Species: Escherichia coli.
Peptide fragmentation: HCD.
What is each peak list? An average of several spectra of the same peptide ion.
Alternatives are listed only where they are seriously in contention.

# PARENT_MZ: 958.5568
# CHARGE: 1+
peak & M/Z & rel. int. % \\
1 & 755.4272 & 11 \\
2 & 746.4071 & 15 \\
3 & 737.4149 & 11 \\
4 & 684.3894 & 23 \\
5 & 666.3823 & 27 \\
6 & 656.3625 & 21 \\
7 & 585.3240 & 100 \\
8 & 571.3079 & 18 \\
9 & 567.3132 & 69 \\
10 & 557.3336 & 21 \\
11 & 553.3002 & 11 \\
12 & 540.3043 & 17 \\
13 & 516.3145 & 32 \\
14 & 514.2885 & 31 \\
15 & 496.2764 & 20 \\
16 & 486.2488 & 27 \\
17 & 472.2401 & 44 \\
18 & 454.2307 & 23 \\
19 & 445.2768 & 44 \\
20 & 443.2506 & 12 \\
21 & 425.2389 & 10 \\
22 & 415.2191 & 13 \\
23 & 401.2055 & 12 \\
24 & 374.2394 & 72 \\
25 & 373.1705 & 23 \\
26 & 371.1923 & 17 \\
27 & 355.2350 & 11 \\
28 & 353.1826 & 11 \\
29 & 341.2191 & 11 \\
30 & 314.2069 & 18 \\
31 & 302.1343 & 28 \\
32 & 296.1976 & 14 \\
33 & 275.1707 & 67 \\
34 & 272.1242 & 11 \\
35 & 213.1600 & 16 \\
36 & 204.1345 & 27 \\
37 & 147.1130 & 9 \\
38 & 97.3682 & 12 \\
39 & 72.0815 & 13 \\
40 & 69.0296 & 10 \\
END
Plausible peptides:
#1 VLTEAAVAGK [near certain, 99%]
Theoretical neutral mass: 957.5495 Da | Bond coverage: 8 of 9 | From protein: DNA-directed RNA polymerase subunit beta' (rpoC, P0A8T7) | Protein positions: 1331-1340 | Species: Escherichia coli | Stretches of unproven order: V1-L2
Peak labels: b6 at 585.32, y4 at 374.24, b6-H2O at 567.31, y3 at 275.17, y5 at 445.28, y6 at 516.31, b5 at 514.29, internal TEA at 302.13, b7-H2O at 666.38, y2 at 204.13, internal TEAA at 373.17, b7 at 684.39, a6 at 557.33, b5-H2O at 496.28, b3 at 314.21, internal EAAV at 371.19, b2 at 213.16, y8 at 746.41, internal LTEA at 415.22, imm(V) at 72.08, b4 at 443.25, b8 at 755.43, b8-H2O at 737.41, internal EAA at 272.12, y1 at 147.11